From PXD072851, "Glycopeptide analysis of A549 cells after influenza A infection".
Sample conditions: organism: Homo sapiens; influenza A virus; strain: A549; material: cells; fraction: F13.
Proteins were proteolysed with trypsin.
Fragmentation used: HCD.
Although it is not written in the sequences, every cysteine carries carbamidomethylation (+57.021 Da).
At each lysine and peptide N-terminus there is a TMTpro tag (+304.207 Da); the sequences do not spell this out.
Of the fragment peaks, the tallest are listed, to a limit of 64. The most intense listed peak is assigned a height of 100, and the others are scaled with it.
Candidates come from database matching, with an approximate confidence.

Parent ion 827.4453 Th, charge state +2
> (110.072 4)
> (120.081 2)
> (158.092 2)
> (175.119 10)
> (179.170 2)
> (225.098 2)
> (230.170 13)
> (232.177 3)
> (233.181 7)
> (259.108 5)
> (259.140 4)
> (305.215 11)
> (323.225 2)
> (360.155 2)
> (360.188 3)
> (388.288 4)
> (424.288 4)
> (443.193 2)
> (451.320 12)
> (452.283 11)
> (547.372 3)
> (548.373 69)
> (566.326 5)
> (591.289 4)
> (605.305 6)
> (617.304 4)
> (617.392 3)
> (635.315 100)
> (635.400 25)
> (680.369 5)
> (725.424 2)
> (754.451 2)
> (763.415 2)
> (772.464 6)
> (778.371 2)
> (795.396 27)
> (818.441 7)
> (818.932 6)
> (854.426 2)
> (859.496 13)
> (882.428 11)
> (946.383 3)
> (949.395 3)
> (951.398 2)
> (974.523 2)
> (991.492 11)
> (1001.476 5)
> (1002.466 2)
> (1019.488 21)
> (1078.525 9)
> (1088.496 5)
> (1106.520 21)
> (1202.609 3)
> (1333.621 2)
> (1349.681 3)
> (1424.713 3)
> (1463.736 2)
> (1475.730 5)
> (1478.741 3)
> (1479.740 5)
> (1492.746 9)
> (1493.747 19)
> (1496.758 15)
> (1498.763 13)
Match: FNNDSHSPK
Reliability: very strong
Modifications: only the fixed ones | Molecular formula: C60[13C]14H114N16[15N]4O22 | Monoisotopic mass: 1652.8768 Da | Explained intensity: 53% | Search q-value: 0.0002
Marked peaks: [(451.320, "y1 +K"), (548.373, "y2 +P"), (635.400, "y3 +S"), (772.464, "y4 +H"), (859.496, "y5 +S"), (974.523, "y6 +D"), (1202.609, "y8 +NN"), (452.283, "b1 +F"), (566.326, "b2 +N"), (680.369, "b3 +N"), (795.396, "b4 +D"), (882.428, "b5 +S"), (1019.488, "b6 +H"), (1106.520, "b7 +S"), (617.392, "y3-H2O"), (754.451, "y4-H2O"), (778.371, "b4-NH3"), (1001.476, "b6-H2O"), (1002.466, "b6-NH3"), (424.288, "a1"), (991.492, "a6"), (1078.525, "a7"), (818.441, "precursor-H2O++"), (818.932, "precursor-NH3++"), (225.098, "internal SH"), (110.072, "H immonium"), (120.081, "F immonium"), (305.215, "intact tag")]